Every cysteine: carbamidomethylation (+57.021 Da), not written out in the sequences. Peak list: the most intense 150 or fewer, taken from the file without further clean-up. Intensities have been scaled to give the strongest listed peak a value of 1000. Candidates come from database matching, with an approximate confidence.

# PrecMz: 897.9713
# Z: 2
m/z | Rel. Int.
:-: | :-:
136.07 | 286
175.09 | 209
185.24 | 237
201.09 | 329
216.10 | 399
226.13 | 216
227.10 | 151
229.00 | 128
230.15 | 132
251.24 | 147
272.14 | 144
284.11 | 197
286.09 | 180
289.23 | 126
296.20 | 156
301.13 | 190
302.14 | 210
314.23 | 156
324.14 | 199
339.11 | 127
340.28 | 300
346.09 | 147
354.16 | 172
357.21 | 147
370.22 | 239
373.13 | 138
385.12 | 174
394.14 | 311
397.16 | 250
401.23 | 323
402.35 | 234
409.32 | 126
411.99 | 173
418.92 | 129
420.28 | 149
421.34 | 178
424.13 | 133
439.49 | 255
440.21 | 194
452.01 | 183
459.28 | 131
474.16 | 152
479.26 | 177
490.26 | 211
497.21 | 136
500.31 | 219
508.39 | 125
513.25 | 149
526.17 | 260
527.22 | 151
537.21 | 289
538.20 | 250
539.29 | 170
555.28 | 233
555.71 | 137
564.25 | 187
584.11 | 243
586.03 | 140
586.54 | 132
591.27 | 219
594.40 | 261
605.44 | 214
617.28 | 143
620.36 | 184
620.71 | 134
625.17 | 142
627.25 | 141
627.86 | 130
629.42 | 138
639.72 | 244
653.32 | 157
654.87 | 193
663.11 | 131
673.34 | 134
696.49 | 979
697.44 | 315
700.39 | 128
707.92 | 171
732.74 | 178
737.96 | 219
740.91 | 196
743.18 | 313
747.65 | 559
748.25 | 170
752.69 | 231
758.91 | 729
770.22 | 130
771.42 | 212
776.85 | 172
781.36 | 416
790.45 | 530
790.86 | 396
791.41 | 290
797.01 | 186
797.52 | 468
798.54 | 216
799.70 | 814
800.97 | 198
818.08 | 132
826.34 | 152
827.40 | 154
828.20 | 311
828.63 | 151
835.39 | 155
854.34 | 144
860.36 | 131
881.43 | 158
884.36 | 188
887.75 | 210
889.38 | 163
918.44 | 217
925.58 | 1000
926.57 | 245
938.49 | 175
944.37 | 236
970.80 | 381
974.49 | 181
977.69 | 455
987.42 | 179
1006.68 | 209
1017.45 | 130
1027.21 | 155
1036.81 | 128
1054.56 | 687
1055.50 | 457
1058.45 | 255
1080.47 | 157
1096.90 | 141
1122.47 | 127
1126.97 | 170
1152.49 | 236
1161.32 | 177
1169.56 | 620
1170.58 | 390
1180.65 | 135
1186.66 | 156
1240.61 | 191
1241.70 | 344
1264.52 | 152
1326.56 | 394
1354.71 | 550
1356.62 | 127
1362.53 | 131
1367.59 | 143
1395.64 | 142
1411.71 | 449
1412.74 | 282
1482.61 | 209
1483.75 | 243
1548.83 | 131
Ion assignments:
175.09  y1 +R
401.23  y3 +LI
500.31  y4 +V
696.49  y6 +PV
797.52  y7 +T
925.58  y8 +Q
1054.56  y9 +E
1169.56  y10 +D
1240.61  y11 +A
1354.71  y12 +N
1411.71  y13 +G
790.45  y15(2+) +PA
216.10  b2 +TN
555.28  b6
296.20  b3-NH3
424.13  b5-NH3
537.21  b6-H2O
697.44  y6 isotope
798.54  y7 isotope
926.57  y8 isotope
1055.50  y9 isotope
1170.58  y10 isotope
1412.74  y13 isotope
Call: TNPAGNADEQTPVVLIR (99%)
Mass error: +0.5 ppm | Bonds covered: 12 of 16 | Protein match: F420-0:Gamma-glutamyl ligase (Tery_4381, Q10WK3) | Location: 371-387 | Protein's organism: Trichodesmium erythraeum | Measured neutral mass: 1793.928 Da | Residues whose order the peaks leave open: T1-N2, P3-A4, P12-V13

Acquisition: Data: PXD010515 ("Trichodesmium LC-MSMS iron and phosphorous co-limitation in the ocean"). Sample organism: Trichodesmium erythraeum IMS101. Conditions of this sample: strain: IMS101. The peptides come from proteins digested with trypsin. Instrument used: Orbitrap Fusion. The fragment scans are low resolution (about ±0.5 m/z).